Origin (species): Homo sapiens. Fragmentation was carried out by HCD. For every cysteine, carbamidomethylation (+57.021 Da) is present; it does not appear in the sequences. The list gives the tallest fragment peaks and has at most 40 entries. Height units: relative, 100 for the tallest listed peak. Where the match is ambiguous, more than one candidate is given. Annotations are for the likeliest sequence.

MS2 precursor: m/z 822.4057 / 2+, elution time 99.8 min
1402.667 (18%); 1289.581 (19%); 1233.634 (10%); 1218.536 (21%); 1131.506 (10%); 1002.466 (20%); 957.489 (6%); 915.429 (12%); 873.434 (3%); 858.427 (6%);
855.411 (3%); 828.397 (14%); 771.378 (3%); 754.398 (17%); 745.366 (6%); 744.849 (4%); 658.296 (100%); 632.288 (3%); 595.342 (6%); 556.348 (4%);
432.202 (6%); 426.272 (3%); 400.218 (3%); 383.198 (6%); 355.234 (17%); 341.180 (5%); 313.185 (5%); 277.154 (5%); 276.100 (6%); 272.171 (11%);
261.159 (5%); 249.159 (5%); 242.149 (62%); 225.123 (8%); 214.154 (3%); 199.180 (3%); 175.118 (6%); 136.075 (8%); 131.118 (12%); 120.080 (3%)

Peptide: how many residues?
Residue count: 15.

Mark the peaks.
* 658.296 = y_5
* 242.149 = b_2
* 1218.536 = y_11
* 1002.466 = y_9
* 1289.581 = y_12
* 1402.667 = y_13
* 355.234 = b_3
* 828.397 = y_7
* 915.429 = y_8
* 1131.506 = y_10
* 225.123 = b_2-NH3
* 432.202 = y_3
* 276.100 = y_2
* 313.185 = int QIA
* 873.434 = b_9
* 214.154 = a_2
* 855.411 = b_9-H2O
* 400.218 = int QIAS
* 771.378 = y_6
* 426.272 = b_4

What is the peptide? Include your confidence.
IQIASESSGIPERPC
Confidence: 99%